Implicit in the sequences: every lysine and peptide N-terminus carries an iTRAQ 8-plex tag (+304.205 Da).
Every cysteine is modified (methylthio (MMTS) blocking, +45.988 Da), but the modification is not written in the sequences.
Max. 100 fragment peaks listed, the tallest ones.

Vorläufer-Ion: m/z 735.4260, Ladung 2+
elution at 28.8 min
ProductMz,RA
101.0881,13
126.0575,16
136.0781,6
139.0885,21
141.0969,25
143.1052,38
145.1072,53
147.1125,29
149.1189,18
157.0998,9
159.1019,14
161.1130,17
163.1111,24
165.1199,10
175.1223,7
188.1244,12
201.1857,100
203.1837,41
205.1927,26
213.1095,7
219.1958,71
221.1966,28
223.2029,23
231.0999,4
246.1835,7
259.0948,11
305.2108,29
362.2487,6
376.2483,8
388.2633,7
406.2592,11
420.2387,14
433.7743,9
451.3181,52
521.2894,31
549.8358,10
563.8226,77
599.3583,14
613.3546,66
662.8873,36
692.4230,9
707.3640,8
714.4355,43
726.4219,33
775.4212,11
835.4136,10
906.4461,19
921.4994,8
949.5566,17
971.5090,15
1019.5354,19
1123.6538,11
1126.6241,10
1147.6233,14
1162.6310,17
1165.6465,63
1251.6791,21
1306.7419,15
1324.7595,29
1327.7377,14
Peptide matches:
1) TDGEQALK | 90%
Elemental formula: C49[13C]14H108N16[15N]2O21 | Calculated monoisotopic mass: 1468.8347 Da | Precursor mass error: +1.9 ppm | Cleavages seen: 6 of 7 | Precursor neutral mass: 1468.837 Da | Stretches of unproven order: G3-E4
Identified fragments: y1 (451.3181), parent-H2O 2+ (726.4219), b2 (521.2894), whole tag (305.2108), b7 (1019.5354), b6 (906.4461), y6 (949.5566), b1 (406.2592), b5 (835.4136), b4 (707.3640)

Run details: Organisms in this study: Lupinus albus and Lupinus mutabilis. Conditions of this sample: material: embryonic axes; time: 96 h in vitro culture; medium: Heller medium. The enzyme used for digestion was trypsin. Analysis was carried out on Q Exactive.